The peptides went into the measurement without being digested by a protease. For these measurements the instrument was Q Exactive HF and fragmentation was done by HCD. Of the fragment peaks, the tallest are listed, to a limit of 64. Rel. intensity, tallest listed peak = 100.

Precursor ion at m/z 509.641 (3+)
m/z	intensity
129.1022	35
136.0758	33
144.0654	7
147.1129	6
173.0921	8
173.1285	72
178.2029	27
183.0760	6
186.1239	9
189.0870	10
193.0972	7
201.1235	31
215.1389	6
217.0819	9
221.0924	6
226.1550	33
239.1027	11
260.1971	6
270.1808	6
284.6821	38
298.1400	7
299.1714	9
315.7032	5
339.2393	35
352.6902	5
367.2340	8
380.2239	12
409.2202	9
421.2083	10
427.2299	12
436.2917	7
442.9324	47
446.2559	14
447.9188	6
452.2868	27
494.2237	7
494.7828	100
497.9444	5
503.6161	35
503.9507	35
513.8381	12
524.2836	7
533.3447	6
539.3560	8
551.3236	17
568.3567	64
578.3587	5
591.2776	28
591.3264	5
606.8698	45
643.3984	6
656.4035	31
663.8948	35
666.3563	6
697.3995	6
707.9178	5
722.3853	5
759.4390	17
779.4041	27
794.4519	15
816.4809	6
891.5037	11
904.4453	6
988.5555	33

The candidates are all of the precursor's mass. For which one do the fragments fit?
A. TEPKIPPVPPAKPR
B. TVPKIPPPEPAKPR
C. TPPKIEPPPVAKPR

B, TVPKIPPPEPAKPR. Counting the matched b and y ions gives 2 for A, 14 for B and 0 for C.

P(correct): 99%
Identified fragments: {"a2": 173.13, "b2": 201.12, "internal-PK": 226.16, "b5^2": 270.18, "y5^2": 284.68, "internal-EPA": 298.14, "internal-PKI": 339.24, "b7^2": 367.23, "internal-PPPE": 421.21, "internal-PKIP": 436.29, "y12^3": 442.93, "y8^2": 446.26, "y9^2": 494.78, "internal-PKIPP": 533.34, "b5": 539.36, "y10^2": 551.32, "y5": 568.36, "y12^2": 663.89, "y6": 697.40, "y7": 794.45, "y8": 891.50, "y9": 988.56}